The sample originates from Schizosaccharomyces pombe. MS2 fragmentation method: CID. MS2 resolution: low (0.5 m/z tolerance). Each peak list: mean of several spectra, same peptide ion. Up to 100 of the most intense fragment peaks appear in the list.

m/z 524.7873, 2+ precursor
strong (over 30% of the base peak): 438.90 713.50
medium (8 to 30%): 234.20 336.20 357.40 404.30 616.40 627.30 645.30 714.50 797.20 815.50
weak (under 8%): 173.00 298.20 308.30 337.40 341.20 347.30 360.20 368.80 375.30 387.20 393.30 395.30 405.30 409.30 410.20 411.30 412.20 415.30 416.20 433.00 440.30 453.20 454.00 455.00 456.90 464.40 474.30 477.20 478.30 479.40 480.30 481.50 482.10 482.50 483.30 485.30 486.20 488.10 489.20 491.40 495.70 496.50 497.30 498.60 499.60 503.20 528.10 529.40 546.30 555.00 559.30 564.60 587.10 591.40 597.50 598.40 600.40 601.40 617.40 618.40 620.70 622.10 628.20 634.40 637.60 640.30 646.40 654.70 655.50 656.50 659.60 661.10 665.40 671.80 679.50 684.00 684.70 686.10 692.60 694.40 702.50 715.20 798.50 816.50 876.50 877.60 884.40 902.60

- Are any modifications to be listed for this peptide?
  No modifications to list.

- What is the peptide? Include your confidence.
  {"GDYPIVGISK": "firm"}

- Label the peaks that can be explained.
  - y2+, 234.20
- b3+, 336.20
- y3+, 347.30
- y7++, 357.40
- y4+, 404.30
- b4-H2O+, 415.30
- b4-H2O+ M+1, 416.20
- y8++, 438.90
- y5-H2O+, 485.30
- b5+, 546.30
- y6+, 616.40
- b6-H2O+, 627.30
- b6-H2O+ M+1, 628.20
- b6+, 645.30
- b6+ M+1, 646.40
- y7+, 713.50
- y7+ M+1, 714.50
- b8+, 815.50
- b8+ M+1, 816.50
- y8+, 876.50
- y8+ M+1, 877.60
- b9-H2O+, 884.40